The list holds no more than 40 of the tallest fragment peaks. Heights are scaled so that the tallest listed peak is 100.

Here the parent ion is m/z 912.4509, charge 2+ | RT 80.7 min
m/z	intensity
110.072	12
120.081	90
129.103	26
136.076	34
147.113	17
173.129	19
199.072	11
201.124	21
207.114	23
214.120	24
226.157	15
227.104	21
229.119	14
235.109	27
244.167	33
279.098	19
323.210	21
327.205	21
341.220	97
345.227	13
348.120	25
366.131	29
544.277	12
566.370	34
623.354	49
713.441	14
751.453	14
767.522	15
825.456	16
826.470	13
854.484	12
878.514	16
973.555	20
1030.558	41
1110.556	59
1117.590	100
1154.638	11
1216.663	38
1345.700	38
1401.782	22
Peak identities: 345.227 y3, 767.522 y7, 1030.558 y10, 1117.590 y11, 1216.663 y12, 1345.700 y13, 279.098 b2, 366.131 b3, 348.120 b3-H2O, 136.076 imm(Y)
Best hit: YDSIEVSGGC[Methylthio]PIVIGLR (prob. 99%)
Modified residues: methylthio (MMTS) blocking on C10 | Chemical formula: C79H130N20O25S2 | Calculated monoisotopic mass: 1822.8957 Da | Matched intensity: 31% | Protein: Uncharacterized ABC transporter ATP-binding protein YDR061W (YDR061W, Q12298) | Species: Saccharomyces cerevisiae | Observed mass: 1822.887 Da

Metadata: The biological source of the sample is Saccharomyces cerevisiae. Percoll-gradient purified mitochondria from YPGlyA-grown cells, guanidine lysis, acetone precipitation, tryptic digestion; Evosep One with Orbitrap Exploris 480, DDA positive mode; searches include phosphoadenosine (HKSTY) and phosphorylation variable modifications. The enzyme used for digestion was trypsin.